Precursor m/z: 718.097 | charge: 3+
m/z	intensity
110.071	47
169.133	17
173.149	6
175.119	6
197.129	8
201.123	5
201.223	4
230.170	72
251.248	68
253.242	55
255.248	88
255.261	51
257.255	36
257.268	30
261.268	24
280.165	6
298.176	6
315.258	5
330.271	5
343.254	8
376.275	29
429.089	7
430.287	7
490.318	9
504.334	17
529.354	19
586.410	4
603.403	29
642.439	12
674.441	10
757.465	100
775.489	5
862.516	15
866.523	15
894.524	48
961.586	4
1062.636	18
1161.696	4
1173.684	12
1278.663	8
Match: [TMT6plex]-LSVLDHPVTVSTAVQK[TMT6plex], very high
Modified residues: a TMT 6/10/11-plex tag on the N-terminus and a TMT 6/10/11-plex tag on K16 | Calculated monoisotopic mass: 2151.2669 Da | Backbone bonds with an ion: 15 of 15 | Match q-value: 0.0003 | Residues whose order the peaks leave open: none
What each peak is:
mz,ion
757.465,b5
230.170,whole tag
894.524,b6
110.071,imm. H
603.403,y3
376.275,y1
529.354,b3
1062.636,y8
504.334,y2
169.133,int. PV-CO
862.516,y6
642.439,b4
1173.684,b9-H2O
674.441,y4
197.129,int. PV
343.254,b1
430.287,b2
298.176,int. PVT
280.165,int. PVT-H2O
775.489,y5
315.258,a1
201.123,int. VT
1161.696,y9
961.586,y7

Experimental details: Sampled organism(s): Cyprinodon variegatus. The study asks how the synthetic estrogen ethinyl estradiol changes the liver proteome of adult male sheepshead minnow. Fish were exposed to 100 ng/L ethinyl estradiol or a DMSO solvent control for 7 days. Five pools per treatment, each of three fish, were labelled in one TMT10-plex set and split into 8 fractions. Sample details: run type: fraction series; material: liver; sex: male; TMT mix: 5 ethinyl estradiol 100 ng/L pools and 5 solvent control (DMSO) pools; time: 7 days exposure. Digestion of the proteins employed trypsin. Instrument for these spectra: LTQ Orbitrap Elite.